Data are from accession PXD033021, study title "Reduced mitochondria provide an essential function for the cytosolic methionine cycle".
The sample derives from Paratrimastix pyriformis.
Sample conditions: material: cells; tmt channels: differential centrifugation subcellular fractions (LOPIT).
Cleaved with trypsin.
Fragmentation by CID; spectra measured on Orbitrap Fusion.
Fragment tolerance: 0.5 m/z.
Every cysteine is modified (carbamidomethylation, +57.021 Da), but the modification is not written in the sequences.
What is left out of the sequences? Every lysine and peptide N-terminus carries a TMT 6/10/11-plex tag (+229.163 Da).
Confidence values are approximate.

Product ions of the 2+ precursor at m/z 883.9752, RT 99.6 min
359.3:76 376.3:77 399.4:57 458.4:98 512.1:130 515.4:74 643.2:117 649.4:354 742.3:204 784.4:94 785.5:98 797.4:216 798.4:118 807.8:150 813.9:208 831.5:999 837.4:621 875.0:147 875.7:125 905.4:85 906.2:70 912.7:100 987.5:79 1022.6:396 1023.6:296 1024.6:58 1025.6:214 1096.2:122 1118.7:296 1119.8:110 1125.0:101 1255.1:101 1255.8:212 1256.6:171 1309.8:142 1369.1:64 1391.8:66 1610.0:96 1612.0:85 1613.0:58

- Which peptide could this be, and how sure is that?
  EVGQVFNDCIK
Reliability: fairly confident
Runners-up: -

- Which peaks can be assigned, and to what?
  376.3 -> y1; 649.4 -> y3; 1025.6 -> y6; 1125.0 -> y7; 1309.8 -> y9; 458.4 -> b2; 515.4 -> b3; 643.2 -> b4; 742.3 -> b5; 1118.7 -> b8; 875.0 -> precursor-H2O++; 1119.8 -> b8 isotope

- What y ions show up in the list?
  y1, y3, y6, y7 and y9.

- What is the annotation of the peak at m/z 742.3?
  That's b5 at m/z 742.3, in other words the first 5 residues (EVGQV), charge 1+.